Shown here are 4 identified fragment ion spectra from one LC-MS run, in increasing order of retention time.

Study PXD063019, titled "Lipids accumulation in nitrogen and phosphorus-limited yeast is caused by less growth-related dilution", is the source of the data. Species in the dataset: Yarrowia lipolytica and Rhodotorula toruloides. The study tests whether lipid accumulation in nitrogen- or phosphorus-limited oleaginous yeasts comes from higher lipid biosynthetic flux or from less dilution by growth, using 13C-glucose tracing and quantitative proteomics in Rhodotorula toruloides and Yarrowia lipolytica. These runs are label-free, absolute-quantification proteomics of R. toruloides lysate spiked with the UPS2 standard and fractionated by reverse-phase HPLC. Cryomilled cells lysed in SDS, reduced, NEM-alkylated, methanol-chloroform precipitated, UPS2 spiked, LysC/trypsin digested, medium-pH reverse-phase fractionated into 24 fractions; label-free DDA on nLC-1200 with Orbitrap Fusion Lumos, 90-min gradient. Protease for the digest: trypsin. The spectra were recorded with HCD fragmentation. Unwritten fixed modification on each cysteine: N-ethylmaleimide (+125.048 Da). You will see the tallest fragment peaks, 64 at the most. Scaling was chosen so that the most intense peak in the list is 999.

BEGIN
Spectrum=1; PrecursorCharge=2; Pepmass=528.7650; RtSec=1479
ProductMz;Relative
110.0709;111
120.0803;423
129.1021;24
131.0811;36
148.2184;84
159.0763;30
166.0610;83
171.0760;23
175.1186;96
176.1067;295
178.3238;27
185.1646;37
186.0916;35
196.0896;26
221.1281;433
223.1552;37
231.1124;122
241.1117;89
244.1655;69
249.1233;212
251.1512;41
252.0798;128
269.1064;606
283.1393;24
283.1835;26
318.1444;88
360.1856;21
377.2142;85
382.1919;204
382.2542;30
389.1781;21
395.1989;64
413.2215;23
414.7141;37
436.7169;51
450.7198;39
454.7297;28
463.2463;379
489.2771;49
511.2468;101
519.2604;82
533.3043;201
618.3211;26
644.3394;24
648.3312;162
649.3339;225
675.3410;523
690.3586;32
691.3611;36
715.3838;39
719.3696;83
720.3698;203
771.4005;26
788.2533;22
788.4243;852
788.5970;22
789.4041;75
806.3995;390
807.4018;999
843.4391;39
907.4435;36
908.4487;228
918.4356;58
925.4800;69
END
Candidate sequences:
1. FTSADGVTTR as its M+2 isotope, probability 99%
Bonds covered: 7 of 9
Fragment matches: 120.0803 immonium F | 175.1186 y_1 | 221.1281 a_2 | 231.1124 b_2-H2O | 249.1233 b_2 | 318.1444 b_3-H2O | 360.1856 y_7^2 | 377.2142 y_3 | 389.1781 b_4-H2O | 533.3043 y_5 | 648.3312 y_6 | 649.3339 y_6 13C | 719.3696 y_7 | 720.3698 y_7 13C | 806.3995 y_8 | 807.4018 y_8 13C | 907.4435 y_9 | 908.4487 y_9 13C

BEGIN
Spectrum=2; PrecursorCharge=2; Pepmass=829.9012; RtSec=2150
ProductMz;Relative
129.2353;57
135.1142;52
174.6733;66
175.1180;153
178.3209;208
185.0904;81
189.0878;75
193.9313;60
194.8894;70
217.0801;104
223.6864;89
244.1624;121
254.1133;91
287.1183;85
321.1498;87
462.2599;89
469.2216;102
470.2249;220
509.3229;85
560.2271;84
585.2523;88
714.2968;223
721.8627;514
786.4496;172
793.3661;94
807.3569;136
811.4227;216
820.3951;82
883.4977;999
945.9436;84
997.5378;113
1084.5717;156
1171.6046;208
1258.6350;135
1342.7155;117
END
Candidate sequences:
1. SEPSSSSNPPQVSLSR, probability 99%
Error: -1.7 ppm; Bonds covered: 9 of 15
Fragment matches: 175.1180 y_1 | 185.0904 internal PS | 189.0878 a_2 | 217.0801 b_2 | 462.2599 y_4 | 560.2271 internal PSSSSN | 721.8627 y_14^2 | 786.4496 y_7 | 883.4977 y_8 | 997.5378 y_9 | 1084.5717 y_10 | 1171.6046 y_11 | 1258.6350 y_12

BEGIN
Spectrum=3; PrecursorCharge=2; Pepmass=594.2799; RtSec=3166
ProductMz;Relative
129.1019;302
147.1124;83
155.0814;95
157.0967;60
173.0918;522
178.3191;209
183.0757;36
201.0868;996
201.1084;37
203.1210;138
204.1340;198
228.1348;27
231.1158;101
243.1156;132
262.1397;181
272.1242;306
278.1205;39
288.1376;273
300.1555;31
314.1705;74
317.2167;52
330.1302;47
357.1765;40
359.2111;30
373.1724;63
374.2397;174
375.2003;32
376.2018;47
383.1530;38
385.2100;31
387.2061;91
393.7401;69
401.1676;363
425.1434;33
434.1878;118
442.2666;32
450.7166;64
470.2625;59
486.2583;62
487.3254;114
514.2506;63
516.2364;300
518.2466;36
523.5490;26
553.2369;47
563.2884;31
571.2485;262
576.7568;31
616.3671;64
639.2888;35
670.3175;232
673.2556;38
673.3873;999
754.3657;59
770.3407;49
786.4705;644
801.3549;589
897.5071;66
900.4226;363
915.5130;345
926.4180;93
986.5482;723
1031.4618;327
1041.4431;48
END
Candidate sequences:
1. GVMVMVHGDDK, probability 99%
Error: -1.9 ppm; Bonds covered: 8 of 10
Fragment matches: 129.1019 a_2 | 147.1124 y_1 | 157.0967 b_2 | 262.1397 y_2 | 288.1376 b_3 | 359.2111 a_4 | 387.2061 b_4 | 425.1434 internal HGDD | 434.1878 y_4 | 450.7166 y_8^2 | 516.2364 y_9^2 | 518.2466 b_5 | 553.2369 y_5-H2O | 571.2485 y_5 | 670.3175 y_6 | 754.3657 b_7 | 801.3549 y_7 | 900.4226 y_8 | 926.4180 b_9 | 1031.4618 y_9 | 1041.4431 b_10

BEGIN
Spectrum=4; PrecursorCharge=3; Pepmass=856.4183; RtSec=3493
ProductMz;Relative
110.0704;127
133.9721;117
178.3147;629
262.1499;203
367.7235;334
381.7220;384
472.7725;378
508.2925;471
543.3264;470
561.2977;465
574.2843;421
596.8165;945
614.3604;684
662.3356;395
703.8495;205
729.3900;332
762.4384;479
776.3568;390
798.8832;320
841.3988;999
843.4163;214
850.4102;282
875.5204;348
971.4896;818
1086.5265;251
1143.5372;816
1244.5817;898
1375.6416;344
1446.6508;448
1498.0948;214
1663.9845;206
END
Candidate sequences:
1. RLQGLGHLCAM[Oxidation]TGDGANDAPALSR as its M+2 isotope, probability 90%
Bonds covered: 10 of 23
Fragment matches: 110.0704 immonium H | 262.1499 y_2 | 381.7220 b_7^2 | 543.3264 y_5 | 614.3604 y_6 | 729.3900 y_7 | 762.4384 b_7 | 875.5204 b_8 | 971.4896 y_10 | 1086.5265 y_11 | 1143.5372 y_12 | 1244.5817 y_13